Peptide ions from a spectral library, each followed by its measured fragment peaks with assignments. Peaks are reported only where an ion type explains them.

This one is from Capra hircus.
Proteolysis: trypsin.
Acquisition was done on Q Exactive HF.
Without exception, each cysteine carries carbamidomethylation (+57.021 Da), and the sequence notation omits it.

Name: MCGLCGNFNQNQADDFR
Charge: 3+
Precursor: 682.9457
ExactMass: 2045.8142
data:
- [175.119, 27, "y1+"]
- [292.079, 18, "b2+"]
- [322.187, 100, "y2+"]
- [331.144, 13, "internal CGL"]
- [349.100, 32, "b3+"]
- [388.164, 21, "internal GLCG"]
- [434.188, 14, "a4+"]
- [437.214, 20, "y3+"]
- [462.184, 10, "b4+"]
- [552.242, 24, "y4+"]
- [622.214, 8, "b5+"]
- [623.278, 39, "y5+"]
- [734.311, 8, "y6-NH3+"]
- [751.336, 20, "y6+"]
- [776.251, 6, "b7-NH3+"]
- [793.279, 8, "b7+"]
- [848.352, 12, "y7-NH3+"]
- [865.379, 31, "y7+"]
- [976.408, 11, "y8-NH3+"]
- [993.440, 10, "y8+"]
- [1090.455, 6, "y9-NH3+"]
- [1107.481, 8, "y9+"]
Assignment confidence: almost certain

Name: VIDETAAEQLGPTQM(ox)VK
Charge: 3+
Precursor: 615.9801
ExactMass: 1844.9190
data:
- [129.102, 93, "y1-H2O+"]
- [147.113, 54, "y1+"]
- [185.165, 99, "a2+"]
- [201.123, 37, "internal ID-CO"]
- [213.160, 43, "b2+"]
- [229.118, 29, "internal ID"]
- [240.098, 24, "internal EQ-H2O"]
- [245.076, 15, "internal DE"]
- [258.108, 21, "internal EQ"]
- [327.166, 9, "internal PTQ"]
- [328.113, 14, "internal DET-H2O"]
- [346.124, 12, "internal DET"]
- [360.191, 35, "y6++"]
- [379.695, 4, "y7-H2O++"]
- [388.702, 11, "y7++"]
- [393.215, 17, "y3+"]
- [509.273, 23, "y9++"]
- [509.774, 24, "y9++ iso1"]
- [521.275, 13, "y4+"]
- [573.269, 4, "internal PTQM(ox)V"]
- [611.303, 14, "b6-H2O+"]
- [622.321, 17, "y5+"]
- [629.311, 14, "b6+"]
- [655.376, 33, "y6-CH4SO+"]
- [700.348, 26, "b7+"]
- [712.398, 45, "y7-CH4SO+"]
- [719.375, 55, "y6+"]
- [758.386, 7, "y7-H2O+"]
- [776.395, 100, "y7+"]
- [811.384, 5, "b8-H2O+"]
- [825.480, 13, "y8-CH4SO+"]
- [829.396, 15, "b8+"]
- [889.475, 15, "y8+"]
Assignment confidence: almost certain

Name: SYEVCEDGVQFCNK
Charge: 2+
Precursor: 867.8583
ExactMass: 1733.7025
data:
- [120.081, 3, "imm. F"]
- [129.102, 12, "y1-H2O+"]
- [133.043, 9, "imm. C(cam)"]
- [136.075, 12, "imm. Y"]
- [147.113, 9, "y1+"]
- [223.107, 100, "a2+"]
- [228.134, 4, "internal VQ"]
- [251.102, 68, "b2+"]
- [260.106, 4, "internal VC"]
- [261.155, 11, "y2+"]
- [290.080, 7, "internal CE"]
- [293.112, 6, "internal YE"]
- [362.134, 3, "b3-H2O+"]
- [371.138, 4, "internal EVC-H2O"]
- [380.145, 55, "b3+"]
- [389.148, 3, "internal EVC"]
- [392.181, 3, "internal YEV"]
- [404.159, 4, "y3-NH3+"]
- [405.107, 6, "internal CED"]
- [421.186, 24, "y3+"]
- [451.220, 3, "a4+"]
- [479.213, 5, "b4+"]
- [568.254, 26, "y4+"]
- [620.248, 3, "y10-NH3++"]
- [628.754, 1, "y10++"]
- [679.286, 11, "y5-NH3+"]
- [696.313, 22, "y5+"]
- [795.382, 3, "y6+"]
- [852.402, 20, "y7+"]
- [967.429, 15, "y8+"]
- [1078.458, 4, "y9-H2O+"]
- [1096.473, 15, "y9+"]
- [1238.481, 1, "y10-H2O+"]
- [1239.478, 4, "y10-NH3+"]
- [1256.502, 33, "y10+"]
- [1355.572, 12, "y11+"]
- [1484.618, 5, "y12+"]
Assignment confidence: almost certain